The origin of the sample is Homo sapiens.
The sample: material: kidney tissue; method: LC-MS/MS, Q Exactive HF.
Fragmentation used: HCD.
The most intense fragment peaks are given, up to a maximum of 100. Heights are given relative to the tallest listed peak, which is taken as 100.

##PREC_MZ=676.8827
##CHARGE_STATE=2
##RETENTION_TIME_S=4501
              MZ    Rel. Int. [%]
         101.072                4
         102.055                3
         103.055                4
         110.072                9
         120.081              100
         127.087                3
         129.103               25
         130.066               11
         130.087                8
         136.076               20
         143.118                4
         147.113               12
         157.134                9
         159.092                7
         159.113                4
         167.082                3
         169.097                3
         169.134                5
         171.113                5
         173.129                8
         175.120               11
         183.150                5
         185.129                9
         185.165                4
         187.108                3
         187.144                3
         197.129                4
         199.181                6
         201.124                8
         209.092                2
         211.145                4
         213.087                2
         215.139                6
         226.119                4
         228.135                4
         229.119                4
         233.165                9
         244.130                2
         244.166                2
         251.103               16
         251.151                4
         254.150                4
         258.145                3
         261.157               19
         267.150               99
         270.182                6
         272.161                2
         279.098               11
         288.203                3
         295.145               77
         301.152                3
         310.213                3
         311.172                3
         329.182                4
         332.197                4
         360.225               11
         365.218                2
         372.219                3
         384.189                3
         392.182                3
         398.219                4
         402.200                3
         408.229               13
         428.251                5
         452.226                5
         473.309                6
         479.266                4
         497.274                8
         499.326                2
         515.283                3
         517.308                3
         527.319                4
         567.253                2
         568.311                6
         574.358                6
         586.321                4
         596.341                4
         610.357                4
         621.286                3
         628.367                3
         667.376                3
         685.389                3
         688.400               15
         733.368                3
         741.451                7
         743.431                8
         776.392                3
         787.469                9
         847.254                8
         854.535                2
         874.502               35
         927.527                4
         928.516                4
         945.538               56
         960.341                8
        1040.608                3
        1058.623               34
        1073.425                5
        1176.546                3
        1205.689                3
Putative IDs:
1. FFIASVNTLVNK 99%
Mods: none
Precursor error: +0.6 ppm
Explained intensity: 66%
From protein: Arfaptin-1 (ARFIP1, P53367)
Residues: 237-248
Taxon: Homo sapiens
Measured neutral mass: 1351.751 Da
Stretches of unproven order: none
Fragment ions: imm(F) at 120.081 | y1-H2O at 129.103 | y1-NH3 at 130.087 | y1 at 147.113 | IA-CO internal at 157.134 | SV-CO internal at 159.113 | SV-H2O internal at 169.097 | IA internal at 185.129 | SV internal at 187.108 | TL-CO internal at 187.144 | TL-H2O internal at 197.129 | TL internal at 215.139 | y2-NH3 at 244.130 | IAS-H2O internal at 254.150 | ASV internal at 258.145 | y2 at 261.157 | a2 at 267.150 | IAS internal at 272.161 | b2 at 295.145 | SVN internal at 301.152 | NTL-H2O internal at 311.172 | NTL internal at 329.182 | FIA internal at 332.197 | y3 at 360.225 | SVNT internal at 402.200 | b3 at 408.229 | VNTL internal at 428.251 | y4 at 473.309 | b4 at 479.266 | y5 at 574.358 | y6 at 688.400 | y7 at 787.469 | y8 at 874.502 | y9-H2O at 927.527 | y9-NH3 at 928.516 | y9 at 945.538 | y10-H2O at 1040.608 | y10 at 1058.623 | y11 at 1205.689